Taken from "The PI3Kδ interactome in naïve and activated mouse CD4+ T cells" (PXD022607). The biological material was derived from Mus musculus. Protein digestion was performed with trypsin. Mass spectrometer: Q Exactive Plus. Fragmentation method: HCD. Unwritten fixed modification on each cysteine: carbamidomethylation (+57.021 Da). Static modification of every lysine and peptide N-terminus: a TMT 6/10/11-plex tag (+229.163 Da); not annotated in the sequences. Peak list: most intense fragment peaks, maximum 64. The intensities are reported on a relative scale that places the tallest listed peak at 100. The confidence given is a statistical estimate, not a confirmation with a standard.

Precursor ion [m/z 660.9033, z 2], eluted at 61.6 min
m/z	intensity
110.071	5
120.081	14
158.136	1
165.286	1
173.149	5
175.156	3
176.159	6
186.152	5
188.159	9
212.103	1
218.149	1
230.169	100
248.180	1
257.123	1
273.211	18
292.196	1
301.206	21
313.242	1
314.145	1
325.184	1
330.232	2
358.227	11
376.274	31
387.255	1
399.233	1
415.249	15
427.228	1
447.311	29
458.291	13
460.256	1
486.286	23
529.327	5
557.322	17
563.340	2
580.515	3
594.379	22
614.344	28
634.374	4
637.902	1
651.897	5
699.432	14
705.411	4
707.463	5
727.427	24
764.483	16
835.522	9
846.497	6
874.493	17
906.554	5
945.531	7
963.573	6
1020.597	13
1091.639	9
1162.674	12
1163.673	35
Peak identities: y1 +K (376.274); y2 +A (447.311); y3 +F (594.379); y4 +L (707.463); y5 +G (764.483); y6 +A (835.522); y7 +A (906.554); y8 +G (963.573); y9 +G (1020.597); b1 +A (301.206); b2 +G (358.227); b3 +G (415.249); b4 +A (486.286); b5 +A (557.322); b6 +G (614.344); b7 +L (727.427); b8 +F (874.493); b9 +A (945.531); a1 (273.211); a2 (330.232); a3 (387.255); a4 (458.291); a5 (529.327); a7 (699.432); a8 (846.497); p-H2O 2+ (651.897); GGAA internal (257.123); imm. F (120.081); intact tag (230.169)
Best match: AGGAAGLFAK, 0.99
PTMs: only the fixed ones; Formula: C55[13C]8H103N13[15N]2O15; Calculated monoisotopic mass: 1319.7967 Da; Explained intensity: 80%; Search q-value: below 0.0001; Protein match: Bridging integrator 2 (Bin2, D3Z6Q9); Residues: 6-15; Organism: Mus musculus